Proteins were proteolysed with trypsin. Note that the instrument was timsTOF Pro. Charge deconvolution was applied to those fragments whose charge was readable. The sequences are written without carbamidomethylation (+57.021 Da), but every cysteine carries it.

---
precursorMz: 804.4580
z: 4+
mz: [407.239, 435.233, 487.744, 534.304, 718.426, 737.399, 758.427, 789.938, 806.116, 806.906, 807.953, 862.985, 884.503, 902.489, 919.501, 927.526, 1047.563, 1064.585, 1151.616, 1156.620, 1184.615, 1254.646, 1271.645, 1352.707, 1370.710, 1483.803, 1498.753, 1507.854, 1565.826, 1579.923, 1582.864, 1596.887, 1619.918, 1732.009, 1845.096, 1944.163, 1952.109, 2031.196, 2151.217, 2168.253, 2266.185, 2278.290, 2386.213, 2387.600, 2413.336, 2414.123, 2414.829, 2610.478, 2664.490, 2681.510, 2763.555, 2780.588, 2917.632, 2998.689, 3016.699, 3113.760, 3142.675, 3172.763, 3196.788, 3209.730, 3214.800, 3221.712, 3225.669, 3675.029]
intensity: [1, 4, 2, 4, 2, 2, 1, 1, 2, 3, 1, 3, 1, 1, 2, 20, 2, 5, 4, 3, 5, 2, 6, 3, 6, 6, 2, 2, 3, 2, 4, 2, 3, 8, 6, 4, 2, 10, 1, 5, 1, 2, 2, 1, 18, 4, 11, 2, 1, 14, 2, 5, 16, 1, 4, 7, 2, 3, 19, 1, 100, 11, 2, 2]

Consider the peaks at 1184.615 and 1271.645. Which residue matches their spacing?
Peak-to-peak difference 87.030; matches serine (S), residue mass 87.032.

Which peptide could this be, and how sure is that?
{"TPVHVAISNQHSVIIQLLISHPNIELSVR": "very high"}

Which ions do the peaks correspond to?
- 927.526: y8
- 1064.585: y9
- 1151.616: y10
- 1732.009: y15
- 1845.096: y16
- 1944.163: y17
- 2031.196: y18
- 2168.253: y19
- 2610.478: y23
- 2681.510: y24
- 2780.588: y25
- 2917.632: y26
- 3016.699: y27
- 3113.760: y28
- 435.233: b4
- 534.304: b5
- 718.426: b7
- 919.501: b9
- 1047.563: b10
- 1184.615: b11
- 1271.645: b12
- 1370.710: b13
- 1483.803: b14
- 1596.887: b15
- 2151.217: b20
- 2278.290: y20-H2O
- 2664.490: y24-NH3
- 2763.555: y25-NH3
- 2998.689: y27-H2O
- 1352.707: b13-H2O
- 789.938: b15-H2O^2+
- 407.239: a4
- 1156.620: a11
- 3214.800: precursor

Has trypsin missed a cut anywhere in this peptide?
No site was missed.

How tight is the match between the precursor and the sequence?
The calculated m/z equals 804.4569; accordingly, the error equals +1.3 ppm.

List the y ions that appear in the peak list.
y8, y9, y10, y15, y16, y17, y18, y19, y23, y24, y25, y26, y27 and y28.

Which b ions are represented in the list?
b4, b5, b7, b9, b10, b11, b12, b13, b14, b15 and b20.